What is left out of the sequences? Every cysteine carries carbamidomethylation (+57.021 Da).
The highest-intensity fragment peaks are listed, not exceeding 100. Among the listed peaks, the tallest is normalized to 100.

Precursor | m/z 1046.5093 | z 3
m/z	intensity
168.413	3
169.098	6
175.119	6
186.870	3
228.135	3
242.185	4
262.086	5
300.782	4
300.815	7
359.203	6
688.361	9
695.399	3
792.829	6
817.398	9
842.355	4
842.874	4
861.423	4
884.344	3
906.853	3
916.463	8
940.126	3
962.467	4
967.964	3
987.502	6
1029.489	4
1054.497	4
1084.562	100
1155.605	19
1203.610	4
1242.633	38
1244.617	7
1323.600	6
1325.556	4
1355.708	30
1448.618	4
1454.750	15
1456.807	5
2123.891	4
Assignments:
169.098  int(AP)
175.119  y_1
228.135  y_4-17(2+)
242.185  b_2
262.086  int(NM[+15.9949])
359.203  y_3
688.361  y_6
792.829  b_12(2+)
817.398  y_7
842.355  b_13(2+)
916.463  y_8
987.502  y_9
1029.489  y_19-17(2+)
1084.562  y_10
1155.605  y_11
1242.633  y_12
1323.600  b_10
1355.708  y_13
Peptide matches:
1) IKHPTYCYEMNM[+15.9949]VVLSAPAVESELSPR, more likely than not
2) IKHPTYCYEM[+15.9949]NMVVLSAPAVESELSPR, less likely
Too few site-determining ions to place the modification firmly.
Measured neutral mass: 3136.506 Da

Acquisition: The sample is from Rattus norvegicus. Cleavage enzyme: trypsin. Tandem mass spectra were obtained on Q Exactive by means of HCD fragmentation.